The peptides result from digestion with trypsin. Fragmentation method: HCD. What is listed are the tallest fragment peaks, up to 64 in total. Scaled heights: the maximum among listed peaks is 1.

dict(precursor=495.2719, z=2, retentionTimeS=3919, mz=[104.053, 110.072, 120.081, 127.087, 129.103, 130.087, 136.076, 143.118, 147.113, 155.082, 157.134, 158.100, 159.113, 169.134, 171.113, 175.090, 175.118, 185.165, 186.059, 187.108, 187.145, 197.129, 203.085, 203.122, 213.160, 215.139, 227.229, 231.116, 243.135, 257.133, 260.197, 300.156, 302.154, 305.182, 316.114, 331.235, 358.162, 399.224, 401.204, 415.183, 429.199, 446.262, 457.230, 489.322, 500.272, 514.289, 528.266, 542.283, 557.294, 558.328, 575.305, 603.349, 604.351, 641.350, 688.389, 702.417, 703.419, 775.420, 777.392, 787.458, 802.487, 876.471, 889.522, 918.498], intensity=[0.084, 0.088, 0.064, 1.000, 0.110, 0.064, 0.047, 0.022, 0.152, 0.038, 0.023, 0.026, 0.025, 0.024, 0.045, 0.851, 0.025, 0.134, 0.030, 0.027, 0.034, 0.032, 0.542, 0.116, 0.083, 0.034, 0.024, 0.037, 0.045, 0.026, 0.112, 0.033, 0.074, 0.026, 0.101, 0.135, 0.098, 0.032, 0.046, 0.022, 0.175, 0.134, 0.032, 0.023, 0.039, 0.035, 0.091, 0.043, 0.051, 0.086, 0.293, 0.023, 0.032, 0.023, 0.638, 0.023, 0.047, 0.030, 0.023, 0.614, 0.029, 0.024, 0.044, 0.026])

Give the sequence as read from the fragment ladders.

Precursor m/z = 495.2719, charge = 2+, neutral mass = 988.529 Da.

y series, read from the C-terminus, beginning at water plus a proton (19.018):
y1 147.113: +128.095 = K
y2 260.197: +113.084 = L/I
y3 331.235: +71.038 = A
y4 446.262: +115.027 = D
y5 575.305: +129.043 = E
y6 688.389: +113.084 = L/I
y7 787.458: +99.069 = V
y8 918.498: +131.040 = M
MH+ exceeds the last y ion by 71.04, corresponding to A

With a proton (1.007) as the starting point, the b ladder from the N-terminus reads:
b2 203.085: +202.078 = a mass that would fit A + M, or C + V, or D + S, or T + T
b3 302.154: +99.069 = V

AMVLEDALK, calculated mass 988.526 Da, is the peptide that was matched. Note that the steps do not separate L from I.

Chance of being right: 0.99
Fragment ions: {"immonium M": 104.053, "y1-H2O+": 129.103, "y1-NH3+": 130.087, "y1+": 147.113, "a2+": 175.090, "VL-CO internal": 185.165, "b2+": 203.085, "MV-CO internal": 203.122, "VL internal": 213.160, "LE-CO internal": 215.139, "MV internal": 231.116, "LE internal": 243.135, "y2+": 260.197, "DAL internal": 300.156, "b3+": 302.154, "EDA internal": 316.114, "y3+": 331.235, "LED internal": 358.162, "LEDA internal": 429.199, "y4+": 446.262, "VLED internal": 457.230, "y5-H2O+": 557.294, "y5+": 575.305, "y6+": 688.389, "y7+": 787.458, "y8+": 918.498}